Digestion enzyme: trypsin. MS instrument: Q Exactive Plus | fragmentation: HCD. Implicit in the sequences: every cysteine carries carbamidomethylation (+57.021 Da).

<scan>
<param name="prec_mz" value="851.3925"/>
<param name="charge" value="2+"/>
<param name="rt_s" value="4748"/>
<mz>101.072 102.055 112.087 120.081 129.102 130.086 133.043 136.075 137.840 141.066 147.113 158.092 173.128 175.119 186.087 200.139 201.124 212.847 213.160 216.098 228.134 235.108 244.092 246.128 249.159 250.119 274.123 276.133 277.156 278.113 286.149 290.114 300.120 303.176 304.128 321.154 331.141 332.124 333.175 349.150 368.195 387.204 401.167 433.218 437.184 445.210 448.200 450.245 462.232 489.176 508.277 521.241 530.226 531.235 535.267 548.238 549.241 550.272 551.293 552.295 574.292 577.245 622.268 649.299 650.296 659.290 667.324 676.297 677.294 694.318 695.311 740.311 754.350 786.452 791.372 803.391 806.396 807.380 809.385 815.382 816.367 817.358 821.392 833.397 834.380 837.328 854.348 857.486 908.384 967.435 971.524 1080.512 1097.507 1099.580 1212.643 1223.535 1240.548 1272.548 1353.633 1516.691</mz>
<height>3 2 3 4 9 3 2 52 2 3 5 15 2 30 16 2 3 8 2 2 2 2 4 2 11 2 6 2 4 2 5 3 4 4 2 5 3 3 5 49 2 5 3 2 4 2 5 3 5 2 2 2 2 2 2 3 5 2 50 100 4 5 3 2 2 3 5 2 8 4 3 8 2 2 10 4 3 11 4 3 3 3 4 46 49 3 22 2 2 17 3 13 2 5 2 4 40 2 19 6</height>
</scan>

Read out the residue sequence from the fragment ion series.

In neutral form, the 2+ precursor at m/z 851.3925 has a mass of 1700.770 Da.

The y-ion series, read from the C-terminus, with a start of 19.018 (water plus a proton):
y1 147.113: +128.095 = K
y ion 333.175: +186.062 = possibly W, or A + D, or E + G (order not shown)
y ion 448.200: +115.025 = D
y ion 577.245: +129.045 = E
y ion 740.311: +163.066 = Y
y ion 854.348: +114.037 = N
y ion 967.435: +113.087 = L/I
y ion 1080.512: +113.077 = L/I
y ion 1240.548: +160.036 = C(+57.02)
y ion 1353.633: +113.085 = L/I
y ion 1516.691: +163.058 = Y
Step from the final y ion to the whole peptide (MH+): 185.09 = possibly A + N, or G + Q (order not shown)

For the b series, read from the N-terminus and start from a proton (1.007):
b2 186.087: +185.080 = possibly A + N, or G + Q (order not shown)
b3 349.150: +163.063 = Y
b4 462.232: +113.082 = L/I
b5 622.268: +160.036 = C(+57.02)

What the steps support is <185.080>YLCLLNYED<186.062>K; they leave the rest open. Leu and Ile weigh the same, so both are written L.

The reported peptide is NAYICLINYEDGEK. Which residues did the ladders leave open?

185.080 Da is NA, whose residues add up to 185.080.
186.062 Da is GE, whose residues add up to 186.064.
Whole peptide: calculated 1700.772 Da, measured 1700.770.

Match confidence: almost certain
Interpreted peaks:
147.113 → y1
333.175 → y3
448.200 → y4
577.245 → y5
740.311 → y6
854.348 → y7
967.435 → y8
1080.512 → y9
1240.548 → y10
1353.633 → y11
1516.691 → y12
186.087 → b2
349.150 → b3
462.232 → b4
622.268 → b5
129.102 → y1-18
130.086 → y1-17
837.328 → y7-17
1223.535 → y10-17
331.141 → b3-18
332.124 → b3-17
445.210 → b4-17
158.092 → a2
321.154 → a3
387.204 → int ICL
437.184 → int YIC
102.055 → E immonium
133.043 → C(cam) immonium
136.075 → Y immonium